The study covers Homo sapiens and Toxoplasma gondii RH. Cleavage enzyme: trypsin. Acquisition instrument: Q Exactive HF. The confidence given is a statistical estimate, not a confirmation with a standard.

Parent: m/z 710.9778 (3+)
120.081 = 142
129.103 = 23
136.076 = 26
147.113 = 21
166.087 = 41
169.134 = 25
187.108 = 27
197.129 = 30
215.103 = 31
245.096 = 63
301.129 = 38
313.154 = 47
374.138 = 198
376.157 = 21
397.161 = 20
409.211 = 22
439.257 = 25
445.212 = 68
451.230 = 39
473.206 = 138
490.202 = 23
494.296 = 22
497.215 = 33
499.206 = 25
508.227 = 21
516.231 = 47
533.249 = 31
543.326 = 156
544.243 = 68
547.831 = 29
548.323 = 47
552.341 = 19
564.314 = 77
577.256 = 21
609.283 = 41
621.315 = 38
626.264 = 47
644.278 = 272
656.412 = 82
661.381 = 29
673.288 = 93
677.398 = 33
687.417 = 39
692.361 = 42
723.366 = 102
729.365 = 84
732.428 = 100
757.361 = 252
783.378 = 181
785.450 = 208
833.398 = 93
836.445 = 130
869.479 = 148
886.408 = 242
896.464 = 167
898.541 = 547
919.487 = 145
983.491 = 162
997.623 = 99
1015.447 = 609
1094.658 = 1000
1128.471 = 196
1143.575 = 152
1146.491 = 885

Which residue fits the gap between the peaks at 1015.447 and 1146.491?
A difference of 131.044 is observed; it matches methionine (M), residue mass 131.040.

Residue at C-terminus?
That is phenylalanine (F).

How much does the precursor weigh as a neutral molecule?
2129.912 Da, obtained as 3 × (m/z − 1.00728).

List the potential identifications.
* HYNTQIEEMPM(+15.99)EVAEFF (99%)

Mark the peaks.
y1 = 166.09 | y2 = 313.15 | b2 = 301.13 | b5 = 644.28 | b6 = 757.36 | b7 = 886.41 | b8 = 1015.45 | b8^2 = 508.23 | b9 = 1146.49 | b3-18 = 397.16 | b5-18 = 626.26 | b9-18 = 1128.47 | a6 = 729.37 | internal PM(+15.99)E = 374.14 | internal PM(+15.99)EV = 473.21 | internal PM(+15.99)EVA = 544.24 | internal PM(+15.99)EVAE = 673.29 | imm. F = 120.08 | imm. Y = 136.08
Likely interfering peptide: IHEAIIQSPPIDYFDVFK, charge 3, m/z 711.38; its peaks: y1 = 147.11 | b4 = 451.23 | b5 = 564.31 | b6 = 677.40 | y9 = 1143.58